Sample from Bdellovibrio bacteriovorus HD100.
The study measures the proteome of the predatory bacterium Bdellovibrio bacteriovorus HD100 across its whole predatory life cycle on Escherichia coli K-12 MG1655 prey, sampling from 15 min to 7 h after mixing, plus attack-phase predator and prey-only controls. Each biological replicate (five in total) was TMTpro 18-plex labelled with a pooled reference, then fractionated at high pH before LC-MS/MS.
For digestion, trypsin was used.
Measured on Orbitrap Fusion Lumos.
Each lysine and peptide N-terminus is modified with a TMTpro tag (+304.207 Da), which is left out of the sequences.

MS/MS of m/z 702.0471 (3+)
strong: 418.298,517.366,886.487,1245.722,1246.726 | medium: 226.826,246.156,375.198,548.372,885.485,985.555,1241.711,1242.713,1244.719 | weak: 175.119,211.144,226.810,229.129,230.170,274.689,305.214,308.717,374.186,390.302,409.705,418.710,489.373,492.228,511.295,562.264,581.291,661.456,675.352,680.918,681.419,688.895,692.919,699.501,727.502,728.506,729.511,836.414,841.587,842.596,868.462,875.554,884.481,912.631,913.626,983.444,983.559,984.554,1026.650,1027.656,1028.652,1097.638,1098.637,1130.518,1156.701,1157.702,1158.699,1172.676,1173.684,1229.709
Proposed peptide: EM[Oxidation]PSAM[Oxidation]FVVDLPK (0.90)
Elemental formula: C82[13C]14H156N16[15N]4O27S2 | Share of listed intensity explained: 7% | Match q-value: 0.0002 | Order not shown by the fragments: E1-M2, P3-A5, V9-D10, P12-K13
Fragment matches:
- 274.69: y2^2
- 305.21: tag ion
- 548.37: y2
- 581.29: b2
- 661.46: y3
- 836.41: b5
- 875.55: y5
- 983.44: b6
- 1130.52: b7
Apparently also in the isolation window: LVPIIADEAR (2+), giving y1 175.12, y2 246.16, y3 375.20, b2 517.37, b4 727.50, y8 884.48, b7 1026.65